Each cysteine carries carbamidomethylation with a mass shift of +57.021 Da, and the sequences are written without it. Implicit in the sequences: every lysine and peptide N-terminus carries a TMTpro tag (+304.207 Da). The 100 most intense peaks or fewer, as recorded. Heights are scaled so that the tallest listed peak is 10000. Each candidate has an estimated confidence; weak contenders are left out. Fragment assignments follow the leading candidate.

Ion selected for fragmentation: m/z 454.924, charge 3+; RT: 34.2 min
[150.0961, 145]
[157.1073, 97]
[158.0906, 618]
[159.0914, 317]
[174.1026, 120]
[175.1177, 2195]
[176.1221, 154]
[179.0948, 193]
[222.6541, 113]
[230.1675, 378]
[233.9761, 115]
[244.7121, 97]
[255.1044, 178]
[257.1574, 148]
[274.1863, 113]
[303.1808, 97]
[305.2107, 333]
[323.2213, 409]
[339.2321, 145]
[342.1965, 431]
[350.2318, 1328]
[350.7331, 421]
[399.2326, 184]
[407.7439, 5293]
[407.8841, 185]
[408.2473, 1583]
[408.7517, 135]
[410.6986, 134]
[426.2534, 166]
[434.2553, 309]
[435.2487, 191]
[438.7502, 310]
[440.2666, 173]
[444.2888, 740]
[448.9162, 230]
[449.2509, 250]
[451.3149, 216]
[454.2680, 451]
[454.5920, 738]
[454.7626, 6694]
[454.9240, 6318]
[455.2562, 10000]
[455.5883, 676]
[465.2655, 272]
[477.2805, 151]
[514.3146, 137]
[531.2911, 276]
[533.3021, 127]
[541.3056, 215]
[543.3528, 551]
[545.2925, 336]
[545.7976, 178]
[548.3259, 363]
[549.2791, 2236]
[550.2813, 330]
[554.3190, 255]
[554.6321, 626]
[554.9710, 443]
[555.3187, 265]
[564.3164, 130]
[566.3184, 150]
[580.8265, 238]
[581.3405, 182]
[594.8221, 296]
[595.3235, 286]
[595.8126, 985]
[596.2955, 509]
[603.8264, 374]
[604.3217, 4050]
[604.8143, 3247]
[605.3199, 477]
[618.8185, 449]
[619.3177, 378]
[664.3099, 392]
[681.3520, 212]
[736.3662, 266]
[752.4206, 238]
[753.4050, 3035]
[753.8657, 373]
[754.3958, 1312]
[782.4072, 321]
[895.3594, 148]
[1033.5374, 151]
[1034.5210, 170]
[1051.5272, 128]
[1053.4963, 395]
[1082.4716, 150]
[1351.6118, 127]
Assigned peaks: 175.12 y1 +R, 274.19 y2 +V, 444.29 y4 +GL, 222.65 y4^2, 543.35 y5 +V, 350.23 y6^2 +R, 407.74 y7^2 +D, 465.27 y8^2 +D, 434.26 b1 +E, 549.28 b2 +D, 664.31 b3 +D, 410.70 b4^2 +R, 545.29 b7^2 +VGL, 594.82 b8^2 +V, 157.11 y1-H2O, 158.09 y1-NH3, 257.16 y2-NH3, 399.23 y7-NH3^2, 448.92 precursor-H2O^3, 449.25 precursor-NH3^3, 454.92 precursor^3, 305.21 tag ion, 176.12 y1 iso1, 350.73 y6^2 iso1, 408.25 y7^2 iso1, 408.75 y7^2 iso2, 455.26 precursor^3 iso1, 455.59 precursor^3 iso2, 545.80 b7^2 iso1, 550.28 b2 iso1, 595.32 b8^2 iso1
Call: EDDRVGLVR
Est. probability: 99%
PTMs: only the fixed ones; Elemental formula: C51[13C]7H100N16[15N]2O19; Calculated monoisotopic mass: 1361.7588 Da; Intensity explained: 52%; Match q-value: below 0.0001; Protein: Cation-independent mannose-6-phosphate receptor (IGF2R, P11717); Order not shown by the fragments: G6-L7

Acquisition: Organisms in this study: Homo sapiens and Bos taurus. The study develops a post-labelling treatment to reverse over-labelling of serine, threonine and tyrosine residues by NHS-ester isobaric (TMT) reagents, aiming to improve identification and quantitation. A BSA/casein digest was treated with methanol, ammonium hydroxide, hydroxylamine or methylamine, and TMTpro-labelled Expi293 human cell peptides were quenched with Tris, hydroxylamine or methylamine, then pooled and phospho-enriched to test compatibility with phosphopeptides. Tryptic digests labelled with TMTpro, quenched/treated with Tris, hydroxylamine or methylamine (or methanol, ammonium hydroxide for protein mix, 3 h); channels pooled and phosphopeptides enriched with magnetic Zr IMAC beads; LC-MS/MS on Orbitrap Ascend. The sample: strain: Expi293; material: cell line tryptic peptides; treatment: Tris quench. Enzymatic digestion was performed using trypsin. MS/MS on Orbitrap Ascend, fragmentation by HCD.